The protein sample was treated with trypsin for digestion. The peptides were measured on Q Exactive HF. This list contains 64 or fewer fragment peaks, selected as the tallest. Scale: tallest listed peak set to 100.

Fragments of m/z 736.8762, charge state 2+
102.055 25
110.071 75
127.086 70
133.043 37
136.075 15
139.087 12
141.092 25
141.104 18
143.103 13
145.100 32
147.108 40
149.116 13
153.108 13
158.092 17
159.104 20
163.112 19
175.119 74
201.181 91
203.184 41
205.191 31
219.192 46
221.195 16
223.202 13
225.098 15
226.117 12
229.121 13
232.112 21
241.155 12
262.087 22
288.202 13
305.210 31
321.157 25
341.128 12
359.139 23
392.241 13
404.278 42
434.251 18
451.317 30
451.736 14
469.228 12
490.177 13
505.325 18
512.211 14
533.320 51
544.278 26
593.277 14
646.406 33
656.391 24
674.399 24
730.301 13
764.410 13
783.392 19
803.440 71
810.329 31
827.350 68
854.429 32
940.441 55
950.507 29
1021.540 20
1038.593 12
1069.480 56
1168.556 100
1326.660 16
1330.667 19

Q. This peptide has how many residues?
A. 9 residues.

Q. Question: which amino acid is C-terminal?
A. Arginine (R)

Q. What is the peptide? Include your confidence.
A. (itraq8)-VELPTC(cam)MYR
Estimated probability: 99%

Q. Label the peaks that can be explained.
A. y1 +R (175.119); y3 +MY (469.228); y5 +TC(cam) (730.301); y6 +P (827.350); y7 +L (940.441); y8 +E (1069.480); b1 +(itraq8)-V (404.278); b2 +E (533.320); b3 +L (646.406); y1-NH3 (158.092); y2-NH3 (321.157); y6-NH3 (810.329); a2 (505.325); int(PTC(cam)-H2O) (341.128); int(PTC(cam)) (359.139); int(PTC(cam)M) (490.177); E immonium (102.055); C(cam) immonium (133.043); Y immonium (136.075); intact tag (305.210)

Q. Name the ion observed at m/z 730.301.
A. mz=730.301; ion=y5; description=the last 5 residues (TCMYR), charge 1+

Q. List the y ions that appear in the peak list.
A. y1, y3, y5, y6, y7 and y8.